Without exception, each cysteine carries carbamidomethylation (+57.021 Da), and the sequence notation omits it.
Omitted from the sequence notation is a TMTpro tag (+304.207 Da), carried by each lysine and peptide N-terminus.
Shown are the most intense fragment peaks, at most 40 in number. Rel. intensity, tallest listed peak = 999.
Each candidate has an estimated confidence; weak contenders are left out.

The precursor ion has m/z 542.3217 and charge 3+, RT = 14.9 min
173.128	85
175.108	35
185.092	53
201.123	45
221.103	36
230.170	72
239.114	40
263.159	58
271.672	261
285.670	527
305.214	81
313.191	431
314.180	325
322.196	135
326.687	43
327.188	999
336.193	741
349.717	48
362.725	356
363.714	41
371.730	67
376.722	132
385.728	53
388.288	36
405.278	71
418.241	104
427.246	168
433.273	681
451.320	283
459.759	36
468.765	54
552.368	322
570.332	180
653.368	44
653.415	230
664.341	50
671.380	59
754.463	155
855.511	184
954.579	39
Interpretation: QHTVTTTTK
Certainty: confident, 99%
Other possibilities: -
Elemental formula: C58[13C]14H123N15[15N]4O22
Monoisotopic mass: 1623.9441 Da
Protein match: Major prion protein (Prnp, P13852)
Observed mass: 1623.943 Da
Interpreted peaks: 173.13 is internal TV-CO, 201.12 is internal TV, 221.10 is internal HT-H2O, 239.11 is internal HT, 285.67 is b2++, 305.21 is intact tag, 327.19 is b3-H2O++, 336.19 is b3++, 376.72 is b4-H2O++, 385.73 is b4++, 405.28 is a1, 427.25 is b5-H2O++, 433.27 is b1, 451.32 is y1, 552.37 is y2, 570.33 is b2, 653.37 is b3-H2O, 653.42 is y3, 671.38 is b3, 754.46 is y4, 855.51 is y5, 954.58 is y6

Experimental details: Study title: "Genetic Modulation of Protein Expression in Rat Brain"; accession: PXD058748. The sample was obtained from Rattus norvegicus. Conditions of this sample: material: whole brain. Cleaved with trypsin. Which instrument and fragmentation? Orbitrap Fusion and HCD.